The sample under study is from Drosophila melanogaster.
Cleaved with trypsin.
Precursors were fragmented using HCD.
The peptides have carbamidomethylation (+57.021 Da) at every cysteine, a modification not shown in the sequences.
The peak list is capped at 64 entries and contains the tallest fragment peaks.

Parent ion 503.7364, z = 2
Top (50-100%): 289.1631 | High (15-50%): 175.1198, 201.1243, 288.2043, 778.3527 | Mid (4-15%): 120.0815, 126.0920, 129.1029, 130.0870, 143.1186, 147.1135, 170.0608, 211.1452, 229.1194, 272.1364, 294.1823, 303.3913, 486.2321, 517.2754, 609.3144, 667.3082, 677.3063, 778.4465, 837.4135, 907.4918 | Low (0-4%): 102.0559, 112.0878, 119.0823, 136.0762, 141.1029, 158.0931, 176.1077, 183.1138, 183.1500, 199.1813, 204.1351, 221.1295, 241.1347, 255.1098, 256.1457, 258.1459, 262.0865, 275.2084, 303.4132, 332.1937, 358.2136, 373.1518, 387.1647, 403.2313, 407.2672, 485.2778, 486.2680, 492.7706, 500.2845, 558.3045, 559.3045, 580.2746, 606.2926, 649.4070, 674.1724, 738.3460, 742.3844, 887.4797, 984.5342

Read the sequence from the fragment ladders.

Precursor (2+) at m/z 503.7364: neutral mass 1005.458 Da.

Reading the y ions from the C-terminus, with water plus a proton (19.018) as the start:
y1 175.1198: +156.1020 = R
y2 288.2043: +113.0845 = L/I
y3 403.2313: +115.0270 = D
y4 517.2754: +114.0441 = N
y5 677.3063: +160.0309 = C(+57.02)
y6 778.3527: +101.0464 = T
From the final y ion to the full peptide (MH+): 228.11 = possibly D + L/I, or E + V, or M + P

That gives [gap 228.11]TCNDLR; these steps do not settle the rest. Read L as L or I.

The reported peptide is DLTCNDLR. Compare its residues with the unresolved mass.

Gap 228.11 -> DL (228.111)
The whole peptide comes to 1005.455 Da, against 1005.458 measured.

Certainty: confident, 99%
Peak labels: 112.09 [imm. R-NH3], 158.09 [y1-NH3+], 175.12 [y1+], 201.12 [a2+], 229.12 [b2+], 288.20 [y2+], 403.23 [y3+], 517.28 [y4+], 677.31 [y5+], 778.35 [y6+]